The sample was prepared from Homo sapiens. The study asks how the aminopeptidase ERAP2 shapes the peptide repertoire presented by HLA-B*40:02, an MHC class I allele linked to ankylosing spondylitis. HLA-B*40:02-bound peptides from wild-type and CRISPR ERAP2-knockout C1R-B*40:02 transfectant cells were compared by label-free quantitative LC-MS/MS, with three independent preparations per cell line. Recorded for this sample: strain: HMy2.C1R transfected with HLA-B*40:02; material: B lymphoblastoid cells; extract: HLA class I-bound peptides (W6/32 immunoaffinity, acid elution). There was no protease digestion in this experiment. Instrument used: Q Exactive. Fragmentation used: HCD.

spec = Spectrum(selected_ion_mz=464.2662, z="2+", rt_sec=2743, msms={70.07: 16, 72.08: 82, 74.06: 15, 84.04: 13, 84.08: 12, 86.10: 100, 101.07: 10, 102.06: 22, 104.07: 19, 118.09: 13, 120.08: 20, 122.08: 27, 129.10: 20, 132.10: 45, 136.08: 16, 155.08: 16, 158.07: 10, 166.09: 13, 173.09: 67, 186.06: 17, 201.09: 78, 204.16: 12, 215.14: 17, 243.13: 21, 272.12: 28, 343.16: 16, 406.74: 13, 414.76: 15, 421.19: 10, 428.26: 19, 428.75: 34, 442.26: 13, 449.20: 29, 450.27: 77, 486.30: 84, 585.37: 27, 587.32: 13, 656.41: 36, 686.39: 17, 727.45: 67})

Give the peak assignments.
70.07: P immonium | 72.08: V immonium | 74.06: T immonium | 84.04: E-18 immonium | 86.10: L/I immonium | 102.06: E immonium | 132.10: y1 | 173.09: a2 | 201.09: b2 | 215.14: y2-18 | 272.12: b3 | 343.16: b4 | 486.30: y4 | 585.37: y5 | 656.41: y6 | 727.45: y7

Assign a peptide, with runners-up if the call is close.
AEAAVPRTI
Confidence: confident

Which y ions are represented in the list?
y1, y4, y5, y6 and y7.

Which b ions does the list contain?
b2, b3 and b4.

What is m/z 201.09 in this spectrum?
m/z 201.09 is labelled b2, which refers to the first 2 residues (AE), charge 1+.

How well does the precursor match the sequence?
Calculation gives m/z 464.2665, hence an error of -0.7 ppm.